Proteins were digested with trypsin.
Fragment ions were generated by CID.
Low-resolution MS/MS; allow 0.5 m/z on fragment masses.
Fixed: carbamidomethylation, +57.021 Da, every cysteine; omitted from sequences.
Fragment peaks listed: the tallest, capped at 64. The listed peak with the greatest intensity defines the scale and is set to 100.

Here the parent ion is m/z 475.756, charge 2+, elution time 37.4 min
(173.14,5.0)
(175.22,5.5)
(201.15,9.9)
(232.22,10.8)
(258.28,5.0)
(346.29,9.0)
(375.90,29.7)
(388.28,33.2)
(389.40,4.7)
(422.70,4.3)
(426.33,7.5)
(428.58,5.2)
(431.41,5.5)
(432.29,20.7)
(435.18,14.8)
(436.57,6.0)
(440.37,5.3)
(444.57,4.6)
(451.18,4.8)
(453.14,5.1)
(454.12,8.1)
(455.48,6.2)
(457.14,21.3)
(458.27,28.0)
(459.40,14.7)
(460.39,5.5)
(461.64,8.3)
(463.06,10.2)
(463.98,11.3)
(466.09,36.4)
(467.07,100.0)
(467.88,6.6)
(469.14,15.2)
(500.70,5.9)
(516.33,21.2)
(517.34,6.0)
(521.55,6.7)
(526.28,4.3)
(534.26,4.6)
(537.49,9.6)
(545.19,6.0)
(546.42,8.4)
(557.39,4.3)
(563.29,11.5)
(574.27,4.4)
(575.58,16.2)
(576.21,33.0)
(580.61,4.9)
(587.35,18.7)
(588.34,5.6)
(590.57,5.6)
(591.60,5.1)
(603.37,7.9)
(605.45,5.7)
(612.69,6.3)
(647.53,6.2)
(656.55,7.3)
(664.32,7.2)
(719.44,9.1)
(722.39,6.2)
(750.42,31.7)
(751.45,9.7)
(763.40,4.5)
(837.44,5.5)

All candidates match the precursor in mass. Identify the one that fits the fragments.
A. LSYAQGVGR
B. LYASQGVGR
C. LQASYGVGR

Final answer: A, LSYAQGVGR.

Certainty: high
Fragment annotation:
y1	175.22
y2	232.22
y4	388.28
y5	516.33
y6	587.35
y7	750.42
y7²⁺	375.90
y8	837.44
b2	201.15
b4	435.18
b5	563.29
b7	719.44
b3-H2O	346.29
b6-NH3	603.37
a2	173.14
parent-H2O²⁺	467.07
y4 isotope	389.40
y5 isotope	517.34
y6 isotope	588.34
y7 isotope	751.45